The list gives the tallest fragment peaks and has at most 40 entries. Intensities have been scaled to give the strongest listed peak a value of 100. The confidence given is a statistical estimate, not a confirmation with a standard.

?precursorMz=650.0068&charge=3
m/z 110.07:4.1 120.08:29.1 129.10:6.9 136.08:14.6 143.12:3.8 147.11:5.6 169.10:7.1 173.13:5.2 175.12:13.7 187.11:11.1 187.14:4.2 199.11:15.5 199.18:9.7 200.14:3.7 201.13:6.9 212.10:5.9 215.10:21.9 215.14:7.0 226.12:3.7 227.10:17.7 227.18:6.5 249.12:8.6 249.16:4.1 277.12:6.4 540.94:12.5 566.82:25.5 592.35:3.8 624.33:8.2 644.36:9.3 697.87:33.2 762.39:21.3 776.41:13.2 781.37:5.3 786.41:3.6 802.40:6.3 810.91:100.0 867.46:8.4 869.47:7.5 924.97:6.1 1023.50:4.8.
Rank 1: VDIPEFDSLRPNINYR
Assignment confidence: almost certain
PTMs: none
Elemental formula: C87H134N24O27
Calculated mass: 1946.9850 Da
Explained intensity: 80%
Bond coverage: 9 of 15
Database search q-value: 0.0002
Protein's organism: Candida albicans
Assigned peaks: 120.08 -> imm F | 136.08 -> imm Y | 173.13 -> int SL-CO | 175.12 -> y1 | 187.11 -> a2 | 199.11 -> int PE-CO | 201.13 -> int SL | 212.10 -> int PN | 215.10 -> b2 | 227.10 -> int PE | 249.12 -> int EF-CO | 277.12 -> int EF | 540.94 -> y13+++ | 566.82 -> y9++ | 624.33 -> y10++ | 697.87 -> y11++ | 762.39 -> y12++ | 776.41 -> y6 | 802.40 -> y13-NH3++ | 810.91 -> y13++ | 867.46 -> y14++ | 924.97 -> y15++

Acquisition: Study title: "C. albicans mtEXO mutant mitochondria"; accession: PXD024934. The sample originates from Candida albicans. Conditions of this sample: material: isolated mitochondria; extract: FASP trypsin digest. The peptides come from proteins digested with trypsin. Tandem mass spectra were obtained on LTQ Orbitrap Elite by means of HCD fragmentation.